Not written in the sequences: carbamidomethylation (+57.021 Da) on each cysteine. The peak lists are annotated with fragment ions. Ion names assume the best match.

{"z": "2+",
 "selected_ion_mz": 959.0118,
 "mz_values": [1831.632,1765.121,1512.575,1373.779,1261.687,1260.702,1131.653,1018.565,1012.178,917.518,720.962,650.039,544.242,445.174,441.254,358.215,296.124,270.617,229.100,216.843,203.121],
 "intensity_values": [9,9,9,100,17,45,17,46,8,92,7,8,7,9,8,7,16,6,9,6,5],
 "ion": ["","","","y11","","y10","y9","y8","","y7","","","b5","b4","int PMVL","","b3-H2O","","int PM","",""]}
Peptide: ESPMVLELTPQIIQYR
Conf.: good, 90%
Other candidates: -
Monoisotopic mass: 1916.0077 Da
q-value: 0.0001
Protein: Transcription termination factor 2, mitochondrial (Mterf2, Q8BKY8)
Location: 318-333
Organism: Mus musculus
Observed mass: 1916.009 Da
Stretches of unproven order: E1-M4, P10-R16

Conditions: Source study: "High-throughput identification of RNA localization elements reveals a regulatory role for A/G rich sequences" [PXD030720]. The sample material stems from Mus musculus. Experimental condition: material: RNA pull-down eluate from differentiated neuronal cell lysate; extract: desthiobiotinylated RNA affinity purification. The protease used was trypsin. Instrument | Q Exactive HF. Fragment m/z values are singly charged equivalents where a charge could be assigned, and as recorded otherwise.